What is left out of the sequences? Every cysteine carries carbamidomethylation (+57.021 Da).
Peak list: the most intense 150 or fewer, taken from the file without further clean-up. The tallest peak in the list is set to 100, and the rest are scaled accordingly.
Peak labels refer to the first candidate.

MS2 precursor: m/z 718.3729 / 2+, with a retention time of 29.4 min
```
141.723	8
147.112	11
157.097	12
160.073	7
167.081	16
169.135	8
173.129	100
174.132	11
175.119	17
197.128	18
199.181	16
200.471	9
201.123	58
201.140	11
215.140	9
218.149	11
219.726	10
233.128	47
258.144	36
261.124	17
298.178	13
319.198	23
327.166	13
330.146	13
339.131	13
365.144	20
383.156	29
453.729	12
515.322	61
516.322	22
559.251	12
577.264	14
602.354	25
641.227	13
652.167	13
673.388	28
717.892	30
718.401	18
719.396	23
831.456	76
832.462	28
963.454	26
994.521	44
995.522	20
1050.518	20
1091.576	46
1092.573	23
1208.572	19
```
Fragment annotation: 147.112 y1 +K, 218.149 y2 +A, 319.198 y3 +T, 515.322 y5 +PV, 602.354 y6 +S, 673.388 y7 +A, 831.456 y9 +GT, 994.521 y10 +Y, 1091.576 y11 +P, 201.123 b2 +SL, 258.144 b3 +G, 327.166 b4-H2O, 173.129 a2, 169.135 int PV-CO, 197.128 int PV, 233.128 int PY-CO, 261.124 int PY, 298.178 int PVT, 577.264 int PYGTAS, 174.132 a2 M+1, 516.322 y5 M+1, 832.462 y9 M+1, 995.522 y10 M+1, 1092.573 y11 M+1
Proposed peptide: SLGSPYGTASPVTAK
Est. probability: 0.99
Mods: none
Theoretical neutral mass: 1434.7355 Da
Mass error: -2.9 ppm
Bonds covered: 11 of 14
Precursor neutral mass: 1434.731 Da
Residues the ladder does not order: S1-L2, G7-T8, P11-V12

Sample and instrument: Origin (species): Madurella mycetomatis. Recorded for this sample: strain: MM55; material: mycelia; treatment: iron limitation; time: 7 days; medium: iron-deplete yeast nitrogen base with glucose and glutamine, pH 6.5; extract: SDS lysate, FASP tryptic digest. Cleaved with trypsin. Acquisition: HCD on Q Exactive.